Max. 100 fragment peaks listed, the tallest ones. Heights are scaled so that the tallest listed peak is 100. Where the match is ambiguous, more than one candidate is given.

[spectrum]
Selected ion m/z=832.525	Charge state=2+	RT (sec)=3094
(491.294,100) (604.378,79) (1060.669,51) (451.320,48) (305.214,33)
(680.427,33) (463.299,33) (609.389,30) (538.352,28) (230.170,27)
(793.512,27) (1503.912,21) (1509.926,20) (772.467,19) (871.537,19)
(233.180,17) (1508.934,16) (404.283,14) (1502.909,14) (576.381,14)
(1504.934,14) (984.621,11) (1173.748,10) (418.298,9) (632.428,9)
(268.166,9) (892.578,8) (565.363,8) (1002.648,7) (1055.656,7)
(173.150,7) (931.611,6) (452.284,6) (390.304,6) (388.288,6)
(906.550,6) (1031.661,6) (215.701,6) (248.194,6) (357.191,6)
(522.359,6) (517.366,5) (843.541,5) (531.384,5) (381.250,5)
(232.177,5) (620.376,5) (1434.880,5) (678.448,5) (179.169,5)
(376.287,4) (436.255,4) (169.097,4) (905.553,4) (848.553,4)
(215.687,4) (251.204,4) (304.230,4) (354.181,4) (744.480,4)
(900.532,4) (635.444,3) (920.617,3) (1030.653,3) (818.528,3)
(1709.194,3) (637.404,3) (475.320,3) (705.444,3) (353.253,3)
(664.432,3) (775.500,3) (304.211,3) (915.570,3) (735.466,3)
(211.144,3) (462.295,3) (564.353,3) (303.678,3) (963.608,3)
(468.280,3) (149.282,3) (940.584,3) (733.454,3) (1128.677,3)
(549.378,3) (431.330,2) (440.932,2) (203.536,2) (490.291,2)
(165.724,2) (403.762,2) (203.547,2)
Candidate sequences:
#1 (+304.21)-WLPAVIAASK(+304.21)	high
Formula: C67[13C]14H132N14[15N]4O18
Cleavages seen: 9 of 9
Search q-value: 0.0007
Protein: Ubiquitin-like modifier-activating enzyme ATG7 (ATG7, O95352)
Protein positions: 482-491
Precursor neutral mass: 1663.035 Da
Order taken from the database: none
Assignments: 169.097 int PA | 211.144 int LP | 268.166 int PAV | 305.214 cleaved tag | 381.250 int LPAV | 451.320 y1 | 452.284 int PAVIA | 463.299 a1 | 491.294 b1 | 538.352 y2 | 576.381 a2 | 604.378 b2 | 609.389 y3 | 680.427 y4 | 772.467 b4 | 775.500 y5-H2O | 793.512 y5 | 843.541 a5 | 871.537 b5 | 892.578 y6 | 963.608 y7 | 984.621 b6 | 1055.656 b7 | 1060.669 y8 | 1173.748 y9

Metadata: organism=Homo sapiens. Sample conditions: material: cells; health: childhood B cell precursor acute lymphoblastic leukemia; extract: soluble protein after heat treatment; fraction: 56. Enzyme: trypsin. Mass spectrometer Q Exactive HF, fragmentation HCD.